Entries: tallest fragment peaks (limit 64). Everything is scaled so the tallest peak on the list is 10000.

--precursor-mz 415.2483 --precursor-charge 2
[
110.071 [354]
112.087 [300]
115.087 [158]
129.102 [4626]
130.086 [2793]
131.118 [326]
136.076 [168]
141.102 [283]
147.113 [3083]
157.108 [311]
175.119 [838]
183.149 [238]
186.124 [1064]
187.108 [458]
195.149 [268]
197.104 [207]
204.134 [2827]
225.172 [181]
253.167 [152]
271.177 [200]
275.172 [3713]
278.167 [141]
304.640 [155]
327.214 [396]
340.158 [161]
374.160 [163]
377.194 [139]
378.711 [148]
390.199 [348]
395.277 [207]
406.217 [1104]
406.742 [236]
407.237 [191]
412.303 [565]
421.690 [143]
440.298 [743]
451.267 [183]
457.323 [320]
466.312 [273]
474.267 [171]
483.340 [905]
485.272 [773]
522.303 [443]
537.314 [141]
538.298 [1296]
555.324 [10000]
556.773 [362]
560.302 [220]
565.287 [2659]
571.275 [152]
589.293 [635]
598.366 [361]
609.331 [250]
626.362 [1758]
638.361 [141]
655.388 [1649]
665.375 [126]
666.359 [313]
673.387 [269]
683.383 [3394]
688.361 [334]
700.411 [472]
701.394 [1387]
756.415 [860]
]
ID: RLGIDAGK, probability 99%
Modified residues: none; Calculated monoisotopic mass: 828.4818 Da; Precursor mass error: +0.4 ppm; Backbone bonds with an ion: 7 of 7; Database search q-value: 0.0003; Neutral mass: 828.482 Da
Ion assignments:
| m/z | ion |
|---|---|
| 555.324 | b5+ |
| 129.102 | y1-H2O+ |
| 275.172 | y3+ |
| 683.383 | b7+ |
| 147.113 | y1+ |
| 204.134 | y2+ |
| 130.086 | y1-NH3+ |
| 626.362 | b6+ |
| 655.388 | a7+ |
| 538.298 | b5-NH3+ |
| 186.124 | y2-H2O+ |
| 485.272 | y5-H2O+ |
| 440.298 | b4+ |
| 412.303 | a4+ |
| 187.108 | y2-NH3+ |
| 327.214 | b3+ |
| 598.366 | a6+ |
| 390.199 | y4+ |
| 666.359 | b7-NH3+ |
| 112.087 | imm. R-NH3 |
| 673.387 | y7+ |
| 609.331 | b6-NH3+ |
| 560.302 | y6+ |
| 253.167 | b2-NH3+ |
| 537.314 | b5-H2O+ |
| 278.167 | b5++ |
| 665.375 | b7-H2O+ |

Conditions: The digestion used trypsin. The peptide ions were fragmented by HCD; the mass spectrometer was Orbitrap Exploris 480.